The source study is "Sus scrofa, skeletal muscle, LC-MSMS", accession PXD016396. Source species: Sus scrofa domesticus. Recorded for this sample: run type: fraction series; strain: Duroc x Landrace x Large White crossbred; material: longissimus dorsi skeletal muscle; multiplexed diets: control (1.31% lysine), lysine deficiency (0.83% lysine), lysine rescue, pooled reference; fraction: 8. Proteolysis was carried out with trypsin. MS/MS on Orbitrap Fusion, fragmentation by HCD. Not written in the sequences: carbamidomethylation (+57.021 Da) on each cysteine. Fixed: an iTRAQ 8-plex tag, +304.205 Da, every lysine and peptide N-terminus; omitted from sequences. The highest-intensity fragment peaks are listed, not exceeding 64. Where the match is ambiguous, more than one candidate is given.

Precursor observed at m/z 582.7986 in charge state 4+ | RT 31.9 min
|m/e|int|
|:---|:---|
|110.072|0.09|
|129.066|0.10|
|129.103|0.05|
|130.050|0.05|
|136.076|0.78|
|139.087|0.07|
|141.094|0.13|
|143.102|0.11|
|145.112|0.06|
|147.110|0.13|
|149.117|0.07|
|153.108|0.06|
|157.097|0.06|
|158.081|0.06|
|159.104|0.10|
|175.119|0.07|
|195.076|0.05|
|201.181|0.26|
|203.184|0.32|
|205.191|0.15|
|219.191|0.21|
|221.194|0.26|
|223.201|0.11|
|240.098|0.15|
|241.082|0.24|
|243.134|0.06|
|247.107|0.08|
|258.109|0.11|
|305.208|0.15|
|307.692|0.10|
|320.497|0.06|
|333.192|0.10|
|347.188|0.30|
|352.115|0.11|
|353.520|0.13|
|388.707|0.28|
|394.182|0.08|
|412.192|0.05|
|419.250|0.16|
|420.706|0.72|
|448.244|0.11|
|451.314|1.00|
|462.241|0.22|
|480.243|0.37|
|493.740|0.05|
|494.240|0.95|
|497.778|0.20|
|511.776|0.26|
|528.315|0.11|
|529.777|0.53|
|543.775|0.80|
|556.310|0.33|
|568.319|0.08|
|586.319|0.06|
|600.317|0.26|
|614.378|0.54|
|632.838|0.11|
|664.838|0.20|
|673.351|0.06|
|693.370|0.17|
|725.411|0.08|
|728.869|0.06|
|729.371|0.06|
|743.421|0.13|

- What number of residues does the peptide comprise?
  Its length is 13 residues.

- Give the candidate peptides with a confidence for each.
  NHHM[+15.9949]FVLEQEEYK, probability 99%

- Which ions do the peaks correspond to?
  - 451.314: y1
- 614.378: y2
- 307.692: y2^2+
- 743.421: y3
- 419.250: b1
- 556.310: b2
- 693.370: b3
- 347.188: b3^2+
- 420.706: b4^2+
- 494.240: b5^2+
- 543.775: b6^2+
- 600.317: b7^2+
- 664.838: b8^2+
- 728.869: b9^2+
- 725.411: y3-H2O
- 412.192: b4-NH3^2+
- 528.315: a2
- 240.098: int EQ-H2O
- 243.134: int LE
- 258.109: int EQ
- 110.072: H immonium
- 136.076: Y immonium
- 729.371: b9^2+ isotope

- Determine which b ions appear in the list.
  b1, b2, b3, b4, b5, b6, b7, b8 and b9.

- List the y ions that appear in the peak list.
  y1, y2 and y3.

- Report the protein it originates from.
  Myosin-2 (MYH2, Q9TV63), residues 493 to 505; it is shared, with other genes numbering 35.

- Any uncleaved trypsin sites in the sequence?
  It has none.